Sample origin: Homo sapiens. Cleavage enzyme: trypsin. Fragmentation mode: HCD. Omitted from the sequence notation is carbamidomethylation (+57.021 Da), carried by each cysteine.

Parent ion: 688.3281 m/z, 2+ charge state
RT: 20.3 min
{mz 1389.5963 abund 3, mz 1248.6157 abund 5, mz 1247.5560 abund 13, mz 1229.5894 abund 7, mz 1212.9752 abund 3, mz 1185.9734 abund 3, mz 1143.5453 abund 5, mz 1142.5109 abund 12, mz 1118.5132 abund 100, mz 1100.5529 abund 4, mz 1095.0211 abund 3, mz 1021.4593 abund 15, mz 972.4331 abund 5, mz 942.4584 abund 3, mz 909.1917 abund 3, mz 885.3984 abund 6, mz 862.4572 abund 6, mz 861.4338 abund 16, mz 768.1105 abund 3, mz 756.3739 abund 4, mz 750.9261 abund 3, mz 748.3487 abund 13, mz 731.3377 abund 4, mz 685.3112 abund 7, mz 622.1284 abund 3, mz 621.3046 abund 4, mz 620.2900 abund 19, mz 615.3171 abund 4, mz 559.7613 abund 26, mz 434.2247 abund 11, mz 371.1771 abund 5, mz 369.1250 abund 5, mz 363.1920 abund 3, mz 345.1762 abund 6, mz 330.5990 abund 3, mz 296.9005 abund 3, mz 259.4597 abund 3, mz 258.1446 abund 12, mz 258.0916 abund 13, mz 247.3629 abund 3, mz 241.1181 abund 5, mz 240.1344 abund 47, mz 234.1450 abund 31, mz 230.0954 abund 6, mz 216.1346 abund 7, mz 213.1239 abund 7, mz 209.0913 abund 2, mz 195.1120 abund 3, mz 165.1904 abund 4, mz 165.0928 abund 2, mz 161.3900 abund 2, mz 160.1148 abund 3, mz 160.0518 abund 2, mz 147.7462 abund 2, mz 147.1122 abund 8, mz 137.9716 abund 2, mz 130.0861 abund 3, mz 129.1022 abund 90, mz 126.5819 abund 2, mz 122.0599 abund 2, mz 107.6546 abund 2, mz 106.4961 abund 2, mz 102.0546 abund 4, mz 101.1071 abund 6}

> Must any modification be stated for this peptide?
Negative.

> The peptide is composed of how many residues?
The peptide is 12 residues long.

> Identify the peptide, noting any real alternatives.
{"KEPCLQGEAESK": "99%"}

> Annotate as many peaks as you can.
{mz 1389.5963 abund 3 ?, mz 1248.6157 abund 5 ?, mz 1247.5560 abund 13 y11, mz 1229.5894 abund 7 ?, mz 1212.9752 abund 3 ?, mz 1185.9734 abund 3 ?, mz 1143.5453 abund 5 ?, mz 1142.5109 abund 12 b10, mz 1118.5132 abund 100 y10, mz 1100.5529 abund 4 ?, mz 1095.0211 abund 3 ?, mz 1021.4593 abund 15 y9, mz 972.4331 abund 5 ?, mz 942.4584 abund 3 ?, mz 909.1917 abund 3 ?, mz 885.3984 abund 6 ?, mz 862.4572 abund 6 ?, mz 861.4338 abund 16 y8, mz 768.1105 abund 3 ?, mz 756.3739 abund 4 b6, mz 750.9261 abund 3 ?, mz 748.3487 abund 13 y7, mz 731.3377 abund 4 ?, mz 685.3112 abund 7 ?, mz 622.1284 abund 3 ?, mz 621.3046 abund 4 ?, mz 620.2900 abund 19 y6, mz 615.3171 abund 4 ?, mz 559.7613 abund 26 y10++, mz 434.2247 abund 11 y4, mz 371.1771 abund 5 internal PCL, mz 369.1250 abund 5 ?, mz 363.1920 abund 3 y3, mz 345.1762 abund 6 y3-H2O, mz 330.5990 abund 3 ?, mz 296.9005 abund 3 ?, mz 259.4597 abund 3 ?, mz 258.1446 abund 12 b2, mz 258.0916 abund 13 internal PC, mz 247.3629 abund 3 ?, mz 241.1181 abund 5 b2-NH3, mz 240.1344 abund 47 b2-H2O, mz 234.1450 abund 31 y2, mz 230.0954 abund 6 internal PC-CO, mz 216.1346 abund 7 y2-H2O, mz 213.1239 abund 7 ?, mz 209.0913 abund 2 ?, mz 195.1120 abund 3 ?, mz 165.1904 abund 4 ?, mz 165.0928 abund 2 ?, mz 161.3900 abund 2 ?, mz 160.1148 abund 3 ?, mz 160.0518 abund 2 ?, mz 147.7462 abund 2 ?, mz 147.1122 abund 8 y1, mz 137.9716 abund 2 ?, mz 130.0861 abund 3 y1-NH3, mz 129.1022 abund 90 y1-H2O, mz 126.5819 abund 2 ?, mz 122.0599 abund 2 ?, mz 107.6546 abund 2 ?, mz 106.4961 abund 2 ?, mz 102.0546 abund 4 imm E, mz 101.1071 abund 6 a1}

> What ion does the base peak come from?
m/z 1118.5132, ion y10, the last 10 residues (PCLQGEAESK), charge 1+.

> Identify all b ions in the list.
b2, b6 and b10.

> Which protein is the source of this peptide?
CMP-N-acetylneuraminate-beta-galactosamide-alpha-2,3-sialyltransferase 4 (ST3GAL4, Q11206), residues 43 to 54.

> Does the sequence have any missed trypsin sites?
The count is 1, after K1.